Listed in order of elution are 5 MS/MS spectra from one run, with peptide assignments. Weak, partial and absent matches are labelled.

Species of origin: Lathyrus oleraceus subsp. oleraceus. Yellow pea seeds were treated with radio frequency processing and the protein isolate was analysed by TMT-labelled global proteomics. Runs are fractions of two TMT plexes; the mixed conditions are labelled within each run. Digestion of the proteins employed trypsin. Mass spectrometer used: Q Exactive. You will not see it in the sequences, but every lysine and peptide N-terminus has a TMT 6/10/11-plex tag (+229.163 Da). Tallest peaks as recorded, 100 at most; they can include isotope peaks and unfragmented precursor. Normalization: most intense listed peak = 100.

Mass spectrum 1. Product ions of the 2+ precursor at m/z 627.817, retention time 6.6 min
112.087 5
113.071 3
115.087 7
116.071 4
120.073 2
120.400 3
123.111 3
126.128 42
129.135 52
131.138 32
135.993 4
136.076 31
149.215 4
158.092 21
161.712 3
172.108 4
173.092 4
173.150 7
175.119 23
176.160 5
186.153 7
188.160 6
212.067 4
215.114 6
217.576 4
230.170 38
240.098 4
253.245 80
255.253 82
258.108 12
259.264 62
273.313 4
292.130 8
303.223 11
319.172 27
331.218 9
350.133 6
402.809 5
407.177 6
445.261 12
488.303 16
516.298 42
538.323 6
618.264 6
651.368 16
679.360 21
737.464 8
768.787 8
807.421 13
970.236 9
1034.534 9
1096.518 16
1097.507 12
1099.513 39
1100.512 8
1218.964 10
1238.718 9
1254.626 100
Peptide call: TGGAYQESGR (prob. 90%)
Elemental formula: C49[13C]4H84N15[15N]O19
Cleavages seen: 7 of 9
Taxon: Pisum sativum
Neutral mass: 1253.619 Da
Ions assigned: 1254.626 [precursor]; 129.135 [tag reporter]; 516.298 [b4]; 126.128 [tag reporter]; 230.170 [tag ion]; 131.138 [tag reporter]; 136.076 [imm(Y)]; 319.172 [y3]; 175.119 [y1]; 679.360 [b5]; 158.092 [y1-NH3]; 651.368 [a5]; 488.303 [a4]; 807.421 [b6]; 445.261 [b3]; 303.223 [a1]; 331.218 [b1]; 292.130 [internal GAY]; 215.114 [y2-NH3]; 112.087 [imm(R-NH3)]

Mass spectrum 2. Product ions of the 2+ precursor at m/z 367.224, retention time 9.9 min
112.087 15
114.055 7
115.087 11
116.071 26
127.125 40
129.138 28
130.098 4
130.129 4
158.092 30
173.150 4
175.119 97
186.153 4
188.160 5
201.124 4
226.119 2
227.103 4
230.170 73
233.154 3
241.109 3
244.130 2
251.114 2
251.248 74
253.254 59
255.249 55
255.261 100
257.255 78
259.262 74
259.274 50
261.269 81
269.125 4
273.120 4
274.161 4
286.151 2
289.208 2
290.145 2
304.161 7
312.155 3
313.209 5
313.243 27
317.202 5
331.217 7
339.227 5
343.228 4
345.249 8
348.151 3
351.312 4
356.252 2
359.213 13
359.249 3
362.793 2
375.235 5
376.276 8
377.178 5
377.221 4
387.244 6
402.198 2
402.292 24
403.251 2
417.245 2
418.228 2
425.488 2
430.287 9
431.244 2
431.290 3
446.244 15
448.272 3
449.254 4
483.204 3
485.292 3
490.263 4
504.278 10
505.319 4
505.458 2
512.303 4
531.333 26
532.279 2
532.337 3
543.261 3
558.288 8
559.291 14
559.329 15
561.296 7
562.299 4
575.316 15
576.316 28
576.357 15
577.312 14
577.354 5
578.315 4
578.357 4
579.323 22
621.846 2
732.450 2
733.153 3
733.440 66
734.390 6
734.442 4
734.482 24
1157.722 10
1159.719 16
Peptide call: no reliable match
Neutral mass: 732.433 Da

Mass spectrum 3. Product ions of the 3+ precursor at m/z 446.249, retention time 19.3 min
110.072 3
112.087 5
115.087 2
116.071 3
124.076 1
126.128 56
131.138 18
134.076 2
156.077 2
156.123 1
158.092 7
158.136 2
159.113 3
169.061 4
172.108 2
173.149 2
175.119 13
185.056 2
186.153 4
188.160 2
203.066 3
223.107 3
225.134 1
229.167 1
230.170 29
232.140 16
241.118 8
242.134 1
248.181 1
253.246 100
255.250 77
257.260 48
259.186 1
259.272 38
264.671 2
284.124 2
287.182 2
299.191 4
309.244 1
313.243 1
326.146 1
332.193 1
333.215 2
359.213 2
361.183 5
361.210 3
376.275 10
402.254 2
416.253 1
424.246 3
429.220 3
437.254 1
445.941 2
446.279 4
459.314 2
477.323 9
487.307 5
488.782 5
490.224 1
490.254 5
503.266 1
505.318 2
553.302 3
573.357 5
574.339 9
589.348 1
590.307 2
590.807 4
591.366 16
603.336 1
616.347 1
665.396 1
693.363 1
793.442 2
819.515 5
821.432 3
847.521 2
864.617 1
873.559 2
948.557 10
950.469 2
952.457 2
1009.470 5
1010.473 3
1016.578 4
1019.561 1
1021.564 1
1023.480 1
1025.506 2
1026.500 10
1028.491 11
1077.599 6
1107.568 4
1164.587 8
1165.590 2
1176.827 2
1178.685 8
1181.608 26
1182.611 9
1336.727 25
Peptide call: MEKEEGR (prob. 90%)
Elemental formula: C50[13C]8H99N13[15N]2O18S
Cleavages seen: 6 of 6
Taxon: Pisum sativum
Neutral mass: 1335.725 Da
Ions assigned: 126.128 [tag reporter]; 230.170 [tag ion]; 1336.727 [precursor]; 131.138 [tag reporter]; 232.140 [y2]; 175.119 [y1]; 158.092 [y1-NH3]; 488.782 [b4^2+]; 361.183 [y3]; 490.254 [b2]; 819.515 [a3]; 112.087 [imm(R-NH3)]; 361.210 [b1]; 424.246 [y5^2+]; 553.302 [b5^2+]; 333.215 [a1]; 490.224 [y4]

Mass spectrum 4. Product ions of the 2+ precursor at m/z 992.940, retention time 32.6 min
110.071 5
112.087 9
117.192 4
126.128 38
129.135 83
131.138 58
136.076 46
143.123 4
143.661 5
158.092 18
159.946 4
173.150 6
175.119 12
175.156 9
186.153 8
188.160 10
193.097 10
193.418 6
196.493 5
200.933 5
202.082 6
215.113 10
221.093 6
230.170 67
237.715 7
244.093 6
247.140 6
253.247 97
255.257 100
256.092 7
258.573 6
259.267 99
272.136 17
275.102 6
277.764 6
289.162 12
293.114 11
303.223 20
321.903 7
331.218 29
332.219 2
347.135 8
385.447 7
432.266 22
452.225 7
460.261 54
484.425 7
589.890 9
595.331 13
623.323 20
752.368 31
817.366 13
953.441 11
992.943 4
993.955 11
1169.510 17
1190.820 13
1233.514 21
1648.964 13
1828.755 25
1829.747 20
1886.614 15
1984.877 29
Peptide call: TEYESGGSEYGSGYGGR (prob. 98%)
Elemental formula: C81[13C]4H122N21[15N]O33
Cleavages seen: 9 of 16
Taxon: Pisum sativum
Neutral mass: 1983.865 Da
Ions assigned: 129.135 [tag reporter]; 230.170 [tag ion]; 131.138 [tag reporter]; 460.261 [b2]; 136.076 [imm(Y)]; 126.128 [tag reporter]; 752.368 [b4]; 331.218 [b1]; 1984.877 [precursor]; 432.266 [a2]; 1233.514 [y13]; 623.323 [b3]; 303.223 [a1]; 158.092 [y1-NH3]; 1169.510 [b9]; 272.136 [y3-NH3]; 595.331 [a3]; 289.162 [y3]; 175.119 [y1]; 953.441 [b7]; 215.113 [y2-NH3]; 112.087 [imm(R-NH3)]; 452.225 [y4]; 202.082 [internal SGG]; 992.943 [precursor^2+]; 332.219 [b1 isotope]

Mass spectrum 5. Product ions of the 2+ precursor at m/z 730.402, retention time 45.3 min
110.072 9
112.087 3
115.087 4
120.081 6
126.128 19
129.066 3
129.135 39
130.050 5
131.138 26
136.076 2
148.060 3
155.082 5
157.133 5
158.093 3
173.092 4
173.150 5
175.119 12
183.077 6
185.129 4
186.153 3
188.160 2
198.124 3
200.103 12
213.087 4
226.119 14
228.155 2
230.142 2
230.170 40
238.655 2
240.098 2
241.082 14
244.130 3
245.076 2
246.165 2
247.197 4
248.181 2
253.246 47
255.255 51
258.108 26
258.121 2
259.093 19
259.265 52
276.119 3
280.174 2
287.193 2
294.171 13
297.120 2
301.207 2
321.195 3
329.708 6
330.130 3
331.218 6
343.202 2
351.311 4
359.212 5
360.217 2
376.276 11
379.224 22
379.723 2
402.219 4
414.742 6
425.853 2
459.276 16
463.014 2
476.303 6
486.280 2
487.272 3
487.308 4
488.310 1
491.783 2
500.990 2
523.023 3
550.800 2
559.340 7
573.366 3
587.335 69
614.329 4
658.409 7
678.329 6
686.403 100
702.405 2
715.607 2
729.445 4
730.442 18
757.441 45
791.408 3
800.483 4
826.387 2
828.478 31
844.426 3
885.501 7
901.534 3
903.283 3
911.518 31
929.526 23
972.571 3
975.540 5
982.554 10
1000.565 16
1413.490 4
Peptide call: TQQVAATAIAQE (prob. 99%)
Elemental formula: C59[13C]4H107N16[15N]O22
Cleavages seen: 10 of 11
Taxon: Pisum sativum
Neutral mass: 1458.789 Da
Ions assigned: 686.403 [b4]; 587.335 [b3]; 757.441 [b5]; 230.170 [tag ion]; 129.135 [tag reporter]; 828.478 [b6]; 911.518 [b7-H2O]; 258.108 [y2-H2O]; 131.138 [tag reporter]; 929.526 [b7]; 126.128 [tag reporter]; 259.093 [y2-NH3]; 459.276 [b2]; 1000.565 [b8]; 226.119 [internal AAT-H2O]; 200.103 [internal AQ]; 982.554 [b8-H2O]; 559.340 [a3]; 658.409 [a4]; 331.218 [b1]; 155.082 [internal AT-H2O]; 157.133 [internal AI-CO]; 130.050 [y1-H2O]; 185.129 [internal AI]; 800.483 [a6]; 173.092 [internal AT]; 729.445 [a5]; 330.130 [y3-NH3]; 972.571 [a8]; 901.534 [a7]; 244.130 [internal AAT]; 276.119 [y2]; 148.060 [y1]